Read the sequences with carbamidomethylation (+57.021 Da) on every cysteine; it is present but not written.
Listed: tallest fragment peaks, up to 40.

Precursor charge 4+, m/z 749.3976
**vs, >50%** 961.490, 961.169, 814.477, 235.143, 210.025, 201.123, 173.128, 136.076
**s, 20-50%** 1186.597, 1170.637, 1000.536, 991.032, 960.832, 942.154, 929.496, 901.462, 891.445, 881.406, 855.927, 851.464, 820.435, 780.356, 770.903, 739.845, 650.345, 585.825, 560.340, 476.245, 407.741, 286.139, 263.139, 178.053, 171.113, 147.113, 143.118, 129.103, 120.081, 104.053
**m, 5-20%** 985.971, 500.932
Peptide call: IGDYVQQHGGVSLVEQLLQDPKLSQNK isolated at M+1
Match probability: 90%
Theoretical neutral mass: 2992.5618 Da; Precursor neutral mass: 2993.561 Da (M+1 peak)
Annotation: 147.113: y1+, 476.245: y4+, 814.477: y7+, 407.741: y7++, 929.496: y8+, 1170.637: y10+, 585.825: y10++, 960.832: y26+++, 171.113: b2+, 286.139: b3+, 855.927: b16++, 129.103: y1-H2O+, 143.118: a2+, 136.076: immonium Y, 961.169: y26+++ M+1

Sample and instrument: This one is from Homo sapiens. Sample details: material: UPS1 protein standard spike-in; dose: 300 fmol UPS1; method: Q Exactive shotgun LC-MS/MS. Enzyme: trypsin. Precursors were fragmented using HCD.